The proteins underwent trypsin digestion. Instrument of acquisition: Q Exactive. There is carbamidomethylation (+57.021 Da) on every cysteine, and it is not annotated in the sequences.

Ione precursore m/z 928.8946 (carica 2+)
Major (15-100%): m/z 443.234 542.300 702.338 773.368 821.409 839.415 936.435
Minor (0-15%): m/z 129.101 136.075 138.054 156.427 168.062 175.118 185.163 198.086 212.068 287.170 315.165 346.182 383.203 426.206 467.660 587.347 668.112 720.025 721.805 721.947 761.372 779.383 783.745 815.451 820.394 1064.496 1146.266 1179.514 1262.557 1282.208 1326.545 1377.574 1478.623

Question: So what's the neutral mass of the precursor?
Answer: Applying (m/z − 1.00728) × 2 yields 1855.775 Da.

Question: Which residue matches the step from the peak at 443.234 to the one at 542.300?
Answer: A residue mass of 99.068, that of valine (V), matches the observed gap of 99.066.

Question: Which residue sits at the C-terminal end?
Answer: Arginine, R.

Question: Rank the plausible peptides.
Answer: ASGVTDM[Oxidation]DQYACVPGNR, 0.99

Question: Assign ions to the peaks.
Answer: 136.075 immonium Y | 175.118 y1 | 198.086 b3-H2O | 287.170 a4 | 315.165 b4 | 346.182 y3 | 426.206 y4-NH3 | 443.234 y4 | 542.300 y5 | 702.338 y6 | 773.368 y7 | 936.435 y8 | 1064.496 y9 | 1179.514 y10 | 1262.557 y11-CH4SO | 1326.545 y11 | 1377.574 y12-CH4SO | 1478.623 y13-CH4SO